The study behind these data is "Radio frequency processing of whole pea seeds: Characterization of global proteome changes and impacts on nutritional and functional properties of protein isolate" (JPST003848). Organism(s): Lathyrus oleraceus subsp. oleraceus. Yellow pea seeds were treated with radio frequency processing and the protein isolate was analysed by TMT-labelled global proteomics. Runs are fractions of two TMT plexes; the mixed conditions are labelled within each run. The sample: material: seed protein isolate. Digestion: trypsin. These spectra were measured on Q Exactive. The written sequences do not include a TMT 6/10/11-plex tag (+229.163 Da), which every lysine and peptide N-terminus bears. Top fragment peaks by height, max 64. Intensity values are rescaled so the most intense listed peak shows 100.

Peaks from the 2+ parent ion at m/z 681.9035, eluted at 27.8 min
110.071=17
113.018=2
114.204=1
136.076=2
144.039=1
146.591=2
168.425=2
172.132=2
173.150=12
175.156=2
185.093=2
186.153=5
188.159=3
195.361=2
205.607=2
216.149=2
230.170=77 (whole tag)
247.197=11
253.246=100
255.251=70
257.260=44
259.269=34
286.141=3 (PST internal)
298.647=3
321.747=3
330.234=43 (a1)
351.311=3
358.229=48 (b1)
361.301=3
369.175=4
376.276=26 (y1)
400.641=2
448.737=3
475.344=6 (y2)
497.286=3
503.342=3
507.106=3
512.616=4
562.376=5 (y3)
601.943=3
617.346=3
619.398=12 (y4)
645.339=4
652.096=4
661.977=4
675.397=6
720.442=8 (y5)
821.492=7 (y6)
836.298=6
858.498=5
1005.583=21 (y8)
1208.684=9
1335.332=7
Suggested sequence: QPSTTGSVK
Match probability: 99%
Not ruled out: none
Formula: C53[13C]8H105N13[15N]2O19
Error: +0.3 ppm
Source protein: 3-isopropylmalate dehydratase large subunit (KIW84_063459, A0A9D4W7R0)
Protein positions: 56-64
Observed mass: 1361.792 Da
Residues the ladder does not order: P2-S3